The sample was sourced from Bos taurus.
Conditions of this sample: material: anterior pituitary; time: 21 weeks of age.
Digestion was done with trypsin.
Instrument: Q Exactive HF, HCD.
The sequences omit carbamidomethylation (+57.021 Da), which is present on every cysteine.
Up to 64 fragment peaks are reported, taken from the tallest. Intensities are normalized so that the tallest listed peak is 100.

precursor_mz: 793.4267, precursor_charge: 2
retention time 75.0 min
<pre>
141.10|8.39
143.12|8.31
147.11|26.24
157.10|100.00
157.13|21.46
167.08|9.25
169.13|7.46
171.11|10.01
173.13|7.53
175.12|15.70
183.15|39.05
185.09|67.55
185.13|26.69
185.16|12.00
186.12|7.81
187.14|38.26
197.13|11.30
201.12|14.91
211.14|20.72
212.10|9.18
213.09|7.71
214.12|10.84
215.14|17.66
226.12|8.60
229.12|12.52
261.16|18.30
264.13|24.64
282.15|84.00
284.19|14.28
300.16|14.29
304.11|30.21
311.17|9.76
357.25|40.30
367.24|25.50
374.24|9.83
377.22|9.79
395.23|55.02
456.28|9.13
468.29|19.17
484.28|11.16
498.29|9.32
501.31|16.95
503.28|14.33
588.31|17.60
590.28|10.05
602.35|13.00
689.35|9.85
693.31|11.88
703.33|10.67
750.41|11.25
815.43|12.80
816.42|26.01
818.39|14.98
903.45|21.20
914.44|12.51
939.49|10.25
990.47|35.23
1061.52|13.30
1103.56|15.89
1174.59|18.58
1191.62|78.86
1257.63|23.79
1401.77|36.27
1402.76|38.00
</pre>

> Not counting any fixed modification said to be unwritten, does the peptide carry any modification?
Modifications to report: none.

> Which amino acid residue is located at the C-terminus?
K, that is, lysine.

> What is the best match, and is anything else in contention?
SPPLPTDYLVEINK (firm)

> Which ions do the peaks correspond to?
- y1, 147.11
- a2, 157.10
- b2-H2O, 167.08
- internal PL-CO, 183.15
- b2, 185.09
- internal VE-CO, 201.12
- internal PL, 211.14
- internal VE, 229.12
- y2, 261.16
- b3-H2O, 264.13
- b3, 282.15
- a4, 367.24
- y3, 374.24
- b4-H2O, 377.22
- b4, 395.23
- y4, 503.28
- internal PTDYL, 590.28
- y5, 602.35
- internal PTDYLV, 689.35
- y10-NH3, 1174.59
- y10, 1191.62
- y12, 1401.77
- y12 isotope, 1402.76
Probable second peptide in the scan: LAVEALSSLDGDLAGR, charge 2, m/z 793.92; its peaks: y1 175.12, b2 185.13, b3 284.19, b5 484.28, y6 588.31, y7 703.33, y8 816.42, y9 903.45, y11 1103.56